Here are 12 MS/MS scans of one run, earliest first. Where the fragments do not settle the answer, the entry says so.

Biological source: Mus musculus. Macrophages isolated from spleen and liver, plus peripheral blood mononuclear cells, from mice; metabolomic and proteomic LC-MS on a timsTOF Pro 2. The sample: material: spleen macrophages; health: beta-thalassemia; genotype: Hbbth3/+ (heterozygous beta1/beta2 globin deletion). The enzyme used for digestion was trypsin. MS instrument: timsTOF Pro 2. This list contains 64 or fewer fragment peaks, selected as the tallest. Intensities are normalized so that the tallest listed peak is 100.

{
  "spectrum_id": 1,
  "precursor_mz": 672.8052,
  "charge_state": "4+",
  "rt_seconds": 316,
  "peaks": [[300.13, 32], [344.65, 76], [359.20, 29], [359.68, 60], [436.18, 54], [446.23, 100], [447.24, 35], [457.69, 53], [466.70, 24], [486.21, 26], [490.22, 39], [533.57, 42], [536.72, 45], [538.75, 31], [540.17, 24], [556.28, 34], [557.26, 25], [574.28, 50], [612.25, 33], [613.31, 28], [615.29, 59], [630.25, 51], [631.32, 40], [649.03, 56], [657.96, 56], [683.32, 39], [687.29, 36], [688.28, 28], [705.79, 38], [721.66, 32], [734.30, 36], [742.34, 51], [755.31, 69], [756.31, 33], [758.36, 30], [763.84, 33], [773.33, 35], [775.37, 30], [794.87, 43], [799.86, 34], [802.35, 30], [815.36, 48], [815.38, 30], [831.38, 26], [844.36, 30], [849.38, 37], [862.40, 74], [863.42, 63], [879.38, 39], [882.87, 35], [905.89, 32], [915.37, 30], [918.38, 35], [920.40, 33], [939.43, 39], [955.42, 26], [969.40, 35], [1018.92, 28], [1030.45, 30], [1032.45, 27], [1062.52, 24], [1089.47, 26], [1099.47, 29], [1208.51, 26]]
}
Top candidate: YGQHGSGSRQSSGHGRQGSGSGQSPSR picked at isotope +2 (35%); else YGQHGSGSRQSSGHGRQ[Deamidated]GSGSGQSPSR picked at isotope +1 (35%); else YGQHGSGSRQ[Deamidated]SSGHGRQGSGSGQSPSR picked at isotope +1 (15%)
Species: Homo sapiens | Precursor neutral mass: 2687.192 Da (M+2 peak)
Peak assignments (first sequence): 359.20: y3 | 446.23: y4 | 631.32: y6 | 359.68: y7(2+) | 775.37: y8 | 862.40: y9 | 486.21: b4 | 630.25: b6 | 687.29: b7 | 556.28: y5-18 | 557.26: y5-17 | 613.31: y6-18 | 1030.45: y11-17 | 612.25: b6-18 | 756.31: b8-18

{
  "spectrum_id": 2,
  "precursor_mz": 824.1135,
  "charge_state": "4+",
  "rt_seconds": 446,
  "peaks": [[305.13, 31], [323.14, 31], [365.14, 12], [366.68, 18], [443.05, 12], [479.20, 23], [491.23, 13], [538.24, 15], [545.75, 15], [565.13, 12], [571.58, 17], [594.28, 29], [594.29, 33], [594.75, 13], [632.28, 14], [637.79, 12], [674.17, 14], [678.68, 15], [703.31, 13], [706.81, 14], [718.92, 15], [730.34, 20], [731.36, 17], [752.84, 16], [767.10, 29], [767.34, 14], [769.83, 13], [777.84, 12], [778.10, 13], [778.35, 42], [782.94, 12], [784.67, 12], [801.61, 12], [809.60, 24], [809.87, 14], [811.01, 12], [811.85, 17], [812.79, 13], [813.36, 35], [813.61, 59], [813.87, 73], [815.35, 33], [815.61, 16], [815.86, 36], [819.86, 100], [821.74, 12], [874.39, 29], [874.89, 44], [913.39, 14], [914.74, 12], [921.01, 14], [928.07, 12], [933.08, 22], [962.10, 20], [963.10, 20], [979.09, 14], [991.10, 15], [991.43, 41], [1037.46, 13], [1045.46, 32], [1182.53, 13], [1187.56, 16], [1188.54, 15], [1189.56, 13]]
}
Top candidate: GQHSSGSGQSPGHGQ[Deamidated]RGSGSGQSPSSGQHGTGFGR (45%); else GQHSSGSGQSPGHGQRGSGSGQSPSSGQHGTGFGR picked at isotope +1 (25%); else GQHSSGSGQSPGHGQRGSGSGQ[Deamidated]SPSSGQHGTGFGR (10%)
Precursor neutral mass: 3292.425 Da
Peak assignments (first sequence): 594.29: y6 | 731.36: y7 | 545.75: y11(2+) | 1187.56: y12 | 594.28: y12(2+) | 637.79: y13(2+) | 730.34: y15(2+) | 1045.46: y22(2+) | 933.08: y30(3+) | 962.10: y31(3+) | 991.10: y32(3+) | 777.84: y33(4+) | 323.14: b3 | 913.39: b10 | 874.39: b19(2+) | 1182.53: y25-17(2+) | 305.13: b3-18 | 479.20: b5-18 | 819.86: prec-17(4+) | 874.89: b19(2+) 13C | 991.43: y32(3+) 13C

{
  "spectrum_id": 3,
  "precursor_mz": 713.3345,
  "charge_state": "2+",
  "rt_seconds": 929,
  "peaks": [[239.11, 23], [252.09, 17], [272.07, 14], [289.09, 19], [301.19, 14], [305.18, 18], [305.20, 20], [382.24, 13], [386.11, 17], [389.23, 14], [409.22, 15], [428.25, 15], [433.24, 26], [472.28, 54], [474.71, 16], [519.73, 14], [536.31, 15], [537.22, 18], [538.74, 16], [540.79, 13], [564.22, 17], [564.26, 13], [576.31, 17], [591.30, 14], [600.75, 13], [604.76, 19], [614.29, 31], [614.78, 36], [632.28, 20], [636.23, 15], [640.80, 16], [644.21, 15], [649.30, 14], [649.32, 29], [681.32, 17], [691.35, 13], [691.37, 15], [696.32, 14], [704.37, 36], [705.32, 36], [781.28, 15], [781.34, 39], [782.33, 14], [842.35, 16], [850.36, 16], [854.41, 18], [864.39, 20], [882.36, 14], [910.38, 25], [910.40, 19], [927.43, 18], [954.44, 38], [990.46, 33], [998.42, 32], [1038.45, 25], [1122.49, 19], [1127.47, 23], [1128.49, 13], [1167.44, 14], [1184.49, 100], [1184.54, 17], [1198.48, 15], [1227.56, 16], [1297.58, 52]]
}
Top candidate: KLGEM[Dioxidation]WSEQSAK (50%); else KLGEMW[Dioxidation]SEQSAK (40%)
Species: Mus musculus | Precursor neutral mass: 1424.654 Da
Peak assignments (first sequence): 305.18: y3 | 433.24: y4 | 649.32: y6 | 998.42: y8 | 1127.47: y9 | 1184.49: y10 | 1297.58: y11 | 649.30: y11(2+) | 428.25: b4 | 864.39: b7 | 604.76: b10(2+) | 632.28: y6-17 | 1167.44: y10-17

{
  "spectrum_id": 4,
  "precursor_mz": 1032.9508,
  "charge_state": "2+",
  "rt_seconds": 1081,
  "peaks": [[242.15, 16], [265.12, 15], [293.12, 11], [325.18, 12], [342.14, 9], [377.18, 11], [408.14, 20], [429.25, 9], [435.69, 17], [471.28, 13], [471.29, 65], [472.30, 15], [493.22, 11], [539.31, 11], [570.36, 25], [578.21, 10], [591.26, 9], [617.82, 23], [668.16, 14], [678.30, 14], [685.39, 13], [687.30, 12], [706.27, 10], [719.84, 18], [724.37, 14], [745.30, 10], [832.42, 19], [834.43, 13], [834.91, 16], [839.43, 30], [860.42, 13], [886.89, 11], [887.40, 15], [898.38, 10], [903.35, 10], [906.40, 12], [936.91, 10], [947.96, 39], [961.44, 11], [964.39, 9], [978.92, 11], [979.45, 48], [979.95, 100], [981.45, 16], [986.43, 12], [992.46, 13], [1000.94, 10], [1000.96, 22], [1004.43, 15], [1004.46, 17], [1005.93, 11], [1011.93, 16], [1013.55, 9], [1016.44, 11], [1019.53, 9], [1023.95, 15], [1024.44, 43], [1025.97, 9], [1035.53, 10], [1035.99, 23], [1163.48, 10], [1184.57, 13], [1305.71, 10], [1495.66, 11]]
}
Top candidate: YEDIC[Carbamidomethyl]P[Oxidation]STHNM[Oxidation]DVPNIK (70%)
Precursor neutral mass: 2063.887 Da
Peak assignments: 471.29: y4 | 570.36: y5 | 685.39: y6 | 832.42: y7 | 1184.57: y10 | 886.89: y15(2+) | 408.14: b3 | 903.35: b15(2+) | 1019.53: y9-64 | 265.12: a2 | 1000.96: prec-64(2+) | 1023.95: prec-18(2+) | 1024.44: prec-17(2+)

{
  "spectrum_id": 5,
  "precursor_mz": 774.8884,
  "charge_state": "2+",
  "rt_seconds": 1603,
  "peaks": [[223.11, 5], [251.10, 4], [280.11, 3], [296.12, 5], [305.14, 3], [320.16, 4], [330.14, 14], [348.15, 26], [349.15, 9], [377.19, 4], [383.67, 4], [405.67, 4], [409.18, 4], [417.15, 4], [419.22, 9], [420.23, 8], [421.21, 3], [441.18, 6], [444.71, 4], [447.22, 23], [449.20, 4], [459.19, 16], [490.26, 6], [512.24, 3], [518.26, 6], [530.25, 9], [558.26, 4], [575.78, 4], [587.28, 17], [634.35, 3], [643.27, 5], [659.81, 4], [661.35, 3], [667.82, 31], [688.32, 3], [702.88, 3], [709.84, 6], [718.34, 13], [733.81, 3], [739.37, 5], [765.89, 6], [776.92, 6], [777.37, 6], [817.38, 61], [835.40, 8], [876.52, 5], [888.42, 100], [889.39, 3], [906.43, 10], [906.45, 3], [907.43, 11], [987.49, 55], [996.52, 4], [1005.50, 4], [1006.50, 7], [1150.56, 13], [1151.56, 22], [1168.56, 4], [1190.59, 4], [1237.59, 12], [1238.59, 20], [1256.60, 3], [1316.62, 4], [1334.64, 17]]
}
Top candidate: unassigned
Precursor neutral mass: 1547.762 Da

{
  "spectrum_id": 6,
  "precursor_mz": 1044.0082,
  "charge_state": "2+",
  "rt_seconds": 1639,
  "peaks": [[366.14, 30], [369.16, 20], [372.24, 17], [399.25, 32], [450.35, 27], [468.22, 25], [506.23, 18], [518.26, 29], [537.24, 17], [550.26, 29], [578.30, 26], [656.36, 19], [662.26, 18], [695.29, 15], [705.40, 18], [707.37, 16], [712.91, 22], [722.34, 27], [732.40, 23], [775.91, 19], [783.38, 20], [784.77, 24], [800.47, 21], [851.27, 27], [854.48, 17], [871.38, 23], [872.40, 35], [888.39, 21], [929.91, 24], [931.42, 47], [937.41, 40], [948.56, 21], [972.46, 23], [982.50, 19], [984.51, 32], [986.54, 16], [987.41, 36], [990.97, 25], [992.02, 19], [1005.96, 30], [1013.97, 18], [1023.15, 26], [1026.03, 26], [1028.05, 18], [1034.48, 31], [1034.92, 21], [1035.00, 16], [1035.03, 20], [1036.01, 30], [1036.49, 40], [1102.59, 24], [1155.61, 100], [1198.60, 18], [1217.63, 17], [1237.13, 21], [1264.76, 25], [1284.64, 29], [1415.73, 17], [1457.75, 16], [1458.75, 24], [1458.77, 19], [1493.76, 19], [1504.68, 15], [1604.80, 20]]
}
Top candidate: LIKDDFLQQN[Deamidated]GYTPYDR (20%); else LIKDDFLQQ[Deamidated]NGYTPYDR (10%); else LIKDDFLQQNGYTPYDR picked at isotope +1 (5%); else LIKDDFLQ[Deamidated]QNGYTPYDR (5%)
Precursor neutral mass: 2086.002 Da
Peak assignments (first sequence): 550.26: y4 | 871.38: y7 | 732.40: b6 | 1198.60: b10-18 | 1035.00: prec-18(2+)

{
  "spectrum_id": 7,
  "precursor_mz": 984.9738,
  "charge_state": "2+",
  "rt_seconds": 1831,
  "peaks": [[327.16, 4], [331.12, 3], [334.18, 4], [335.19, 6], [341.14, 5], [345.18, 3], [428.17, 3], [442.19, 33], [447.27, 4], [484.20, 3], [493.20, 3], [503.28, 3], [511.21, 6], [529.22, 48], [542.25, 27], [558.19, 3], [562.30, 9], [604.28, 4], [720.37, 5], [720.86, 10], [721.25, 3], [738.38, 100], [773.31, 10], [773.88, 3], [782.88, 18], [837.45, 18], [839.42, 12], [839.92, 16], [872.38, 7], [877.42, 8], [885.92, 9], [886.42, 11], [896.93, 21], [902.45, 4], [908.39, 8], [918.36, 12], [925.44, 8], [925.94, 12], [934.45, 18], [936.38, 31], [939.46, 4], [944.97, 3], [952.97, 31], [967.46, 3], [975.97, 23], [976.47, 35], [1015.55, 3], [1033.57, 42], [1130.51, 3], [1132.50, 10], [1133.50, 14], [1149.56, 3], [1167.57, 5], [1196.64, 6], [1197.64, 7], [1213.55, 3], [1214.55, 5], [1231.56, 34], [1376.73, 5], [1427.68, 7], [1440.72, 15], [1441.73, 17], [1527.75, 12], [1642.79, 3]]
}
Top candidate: TPQDSPM[Oxidation]YPVVPVHLDGT (90%); else TPQDSP[Oxidation]MYPVVPVHLDGT (10%)
Error: +1.6 ppm | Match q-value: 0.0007 | Precursor neutral mass: 1967.933 Da
Peak assignments (first sequence): 542.25: y5 | 738.38: y7 | 837.45: y8 | 1033.57: y10 | 1196.64: y11 | 1440.72: y13 | 720.86: y13(2+) | 1527.75: y14 | 1642.79: y15 | 885.92: y16(2+) | 934.45: y17(2+) | 327.16: b3 | 442.19: b4 | 529.22: b5 | 773.31: b7 | 936.38: b8 | 1132.50: b10 | 1231.56: b11 | 1427.68: b13 | 782.88: b14(2+) | 839.42: b15(2+) | 896.93: b16(2+) | 925.44: b17(2+) | 720.37: y7-18 | 1015.55: y10-18 | 877.42: y16-17(2+) | 902.45: y17-64(2+) | 925.94: y17-17(2+) | 511.21: b5-18 | 872.38: b8-64 | 918.36: b8-18 | 1167.57: b11-64 | 1213.55: b11-18 | 1214.55: b11-17 | 773.88: b14-18(2+) | 908.39: a8 | 952.97: prec-64(2+) | 975.97: prec-18(2+) | 976.47: prec-17(2+) | 331.12: int QDS | 447.27: int PVHL | 562.30: int PVHLD | 604.28: int PM[Oxidation]YPV | 839.92: b15(2+) 13C | 886.42: y16(2+) 13C | 1133.50: b10 13C | 1197.64: y11 13C | 1441.73: y13 13C

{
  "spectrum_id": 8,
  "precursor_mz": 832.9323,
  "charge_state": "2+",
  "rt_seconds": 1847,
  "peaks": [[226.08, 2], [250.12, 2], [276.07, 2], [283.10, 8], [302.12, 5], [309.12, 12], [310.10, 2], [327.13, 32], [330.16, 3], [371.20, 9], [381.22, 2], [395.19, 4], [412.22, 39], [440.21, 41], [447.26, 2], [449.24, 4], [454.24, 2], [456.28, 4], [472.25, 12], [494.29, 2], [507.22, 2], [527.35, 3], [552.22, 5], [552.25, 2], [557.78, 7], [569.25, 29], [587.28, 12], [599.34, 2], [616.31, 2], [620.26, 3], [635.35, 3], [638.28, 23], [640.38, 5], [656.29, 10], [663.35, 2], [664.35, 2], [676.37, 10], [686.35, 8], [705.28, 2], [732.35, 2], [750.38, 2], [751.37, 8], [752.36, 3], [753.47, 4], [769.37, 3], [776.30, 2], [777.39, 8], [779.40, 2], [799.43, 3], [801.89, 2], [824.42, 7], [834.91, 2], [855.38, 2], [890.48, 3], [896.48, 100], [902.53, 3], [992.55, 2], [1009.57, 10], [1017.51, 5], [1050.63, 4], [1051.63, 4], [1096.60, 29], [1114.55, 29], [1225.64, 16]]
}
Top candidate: [Glu->pyro-Glu]-ETNLESLPLVDTHSK (75%)
Precursor neutral mass: 1663.850 Da
Peak assignments: 371.20: y3 | 472.25: y4 | 587.28: y5 | 686.35: y6 | 799.43: y7 | 896.48: y8 | 1009.57: y9 | 1096.60: y10 | 1225.64: y11 | 327.13: b3 | 440.21: b4 | 569.25: b5 | 656.29: b6 | 769.37: b7 | 454.24: y4-18 | 992.55: y9-17 | 309.12: b3-18 | 310.10: b3-17 | 552.22: b5-17 | 638.28: b6-18 | 751.37: b7-18 | 412.22: a4 | 824.42: prec-17(2+) | 330.16: int LES

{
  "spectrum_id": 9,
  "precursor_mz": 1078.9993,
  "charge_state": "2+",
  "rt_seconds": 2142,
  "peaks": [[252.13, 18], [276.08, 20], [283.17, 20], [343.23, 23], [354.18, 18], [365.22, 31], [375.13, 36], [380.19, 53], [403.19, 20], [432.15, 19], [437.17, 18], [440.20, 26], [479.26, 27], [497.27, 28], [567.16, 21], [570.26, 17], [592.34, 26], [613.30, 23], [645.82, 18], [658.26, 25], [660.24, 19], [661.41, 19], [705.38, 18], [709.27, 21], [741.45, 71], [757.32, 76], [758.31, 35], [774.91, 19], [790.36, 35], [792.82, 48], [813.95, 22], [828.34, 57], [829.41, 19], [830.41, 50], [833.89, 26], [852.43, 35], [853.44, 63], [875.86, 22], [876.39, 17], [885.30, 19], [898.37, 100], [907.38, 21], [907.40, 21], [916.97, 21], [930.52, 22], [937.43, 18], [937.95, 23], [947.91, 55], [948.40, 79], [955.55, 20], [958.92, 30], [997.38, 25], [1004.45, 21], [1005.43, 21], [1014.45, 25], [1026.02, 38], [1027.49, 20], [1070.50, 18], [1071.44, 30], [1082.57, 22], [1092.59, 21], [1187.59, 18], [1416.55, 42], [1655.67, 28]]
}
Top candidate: DC[Carbamidomethyl]VGPEVENAC[Carbamidomethyl]ANPAAGTVIL (90%)
Error: -1.7 ppm | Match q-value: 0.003 | Species: Mus musculus | Precursor neutral mass: 2155.984 Da
Peak assignments: 741.45: y8 | 432.15: b4 | 658.26: b6 | 757.32: b7 | 1071.44: b10 | 1416.55: b13 | 1655.67: b16

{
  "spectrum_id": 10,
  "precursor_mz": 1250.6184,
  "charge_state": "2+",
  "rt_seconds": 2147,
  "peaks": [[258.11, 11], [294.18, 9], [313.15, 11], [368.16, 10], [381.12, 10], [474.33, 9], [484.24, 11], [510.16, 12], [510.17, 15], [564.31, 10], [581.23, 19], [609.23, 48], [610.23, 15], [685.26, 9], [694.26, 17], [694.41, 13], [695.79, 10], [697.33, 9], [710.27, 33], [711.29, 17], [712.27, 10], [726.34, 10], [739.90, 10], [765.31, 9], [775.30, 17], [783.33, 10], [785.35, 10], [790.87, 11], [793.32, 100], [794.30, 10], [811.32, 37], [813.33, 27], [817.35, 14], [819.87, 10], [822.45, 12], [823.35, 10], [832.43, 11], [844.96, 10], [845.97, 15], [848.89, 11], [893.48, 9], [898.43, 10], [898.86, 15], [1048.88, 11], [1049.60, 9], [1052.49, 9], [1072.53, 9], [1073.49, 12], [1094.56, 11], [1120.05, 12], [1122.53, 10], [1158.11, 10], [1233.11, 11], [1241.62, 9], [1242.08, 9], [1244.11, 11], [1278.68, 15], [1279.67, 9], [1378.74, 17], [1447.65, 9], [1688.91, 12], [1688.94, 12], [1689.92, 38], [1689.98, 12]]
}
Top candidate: GYC[Carbamidomethyl]EVTTPTLVQ[Deamidated]TQVEGGATLFK (45%); else GYC[Carbamidomethyl]EVTTPTLVQTQ[Deamidated]VEGGATLFK (20%); else GYC[Carbamidomethyl]EVTTPTLVQTQVEGGATLFK picked at isotope +1 (15%)
Precursor neutral mass: 2499.222 Da
Peak assignments (first sequence): 294.18: y2 | 822.45: y8 | 1279.67: y12 | 1378.74: y13 | 1689.92: y16 | 381.12: b3 | 510.17: b4 | 609.23: b5 | 710.27: b6 | 811.32: b7 | 1122.53: b10 | 793.32: b7-18 | 1241.62: prec-18(2+)

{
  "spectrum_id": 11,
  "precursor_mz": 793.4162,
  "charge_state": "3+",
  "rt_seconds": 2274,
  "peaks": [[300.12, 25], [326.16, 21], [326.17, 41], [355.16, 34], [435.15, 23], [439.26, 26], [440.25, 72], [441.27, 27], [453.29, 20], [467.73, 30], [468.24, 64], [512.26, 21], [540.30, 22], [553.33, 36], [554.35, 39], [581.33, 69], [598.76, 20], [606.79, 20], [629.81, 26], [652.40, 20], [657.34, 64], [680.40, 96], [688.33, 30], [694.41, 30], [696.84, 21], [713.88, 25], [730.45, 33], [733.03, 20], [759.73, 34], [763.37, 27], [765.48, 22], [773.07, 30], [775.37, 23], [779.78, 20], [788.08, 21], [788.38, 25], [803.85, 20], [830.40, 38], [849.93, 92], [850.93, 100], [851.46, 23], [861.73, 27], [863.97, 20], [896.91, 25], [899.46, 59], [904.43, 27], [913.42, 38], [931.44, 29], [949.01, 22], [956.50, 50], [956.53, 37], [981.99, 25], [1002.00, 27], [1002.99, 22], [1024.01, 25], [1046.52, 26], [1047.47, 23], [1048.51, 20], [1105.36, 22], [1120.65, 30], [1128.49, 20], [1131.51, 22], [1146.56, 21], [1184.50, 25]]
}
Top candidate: unassigned
Precursor neutral mass: 2377.227 Da

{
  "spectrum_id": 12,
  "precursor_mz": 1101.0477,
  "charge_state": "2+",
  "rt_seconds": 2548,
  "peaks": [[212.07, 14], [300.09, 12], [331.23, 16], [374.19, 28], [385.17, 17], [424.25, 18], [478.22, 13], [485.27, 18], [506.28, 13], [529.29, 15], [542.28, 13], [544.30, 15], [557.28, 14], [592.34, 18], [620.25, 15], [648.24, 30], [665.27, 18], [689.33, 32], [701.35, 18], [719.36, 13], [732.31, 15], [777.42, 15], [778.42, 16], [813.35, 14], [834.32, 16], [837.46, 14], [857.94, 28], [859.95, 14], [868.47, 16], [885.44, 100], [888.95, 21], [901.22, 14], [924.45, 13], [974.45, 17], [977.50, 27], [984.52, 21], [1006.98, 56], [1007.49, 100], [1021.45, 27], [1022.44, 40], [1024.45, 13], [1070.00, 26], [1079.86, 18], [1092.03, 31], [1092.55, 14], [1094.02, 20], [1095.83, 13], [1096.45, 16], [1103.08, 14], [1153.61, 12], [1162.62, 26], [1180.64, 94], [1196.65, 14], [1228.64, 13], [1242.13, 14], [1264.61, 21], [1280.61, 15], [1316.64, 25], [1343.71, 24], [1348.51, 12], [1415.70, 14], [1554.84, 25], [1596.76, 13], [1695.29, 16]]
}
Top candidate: VAW[Oxidation]DC[Carbamidomethyl]PIYPVVPVHLDGTF (35%)
Precursor neutral mass: 2200.081 Da
Peak assignments: 689.33: y6 | 885.44: y8 | 984.52: y9 | 1180.64: y11 | 1343.71: y12 | 777.42: y14(2+) | 648.24: b5 | 1021.45: b8 | 1316.64: b11 | 1162.62: y11-18 | 1006.98: y17-18(2+) | 620.25: a5 | 1092.03: prec-18(2+) | 1007.49: y17-18(2+) 13C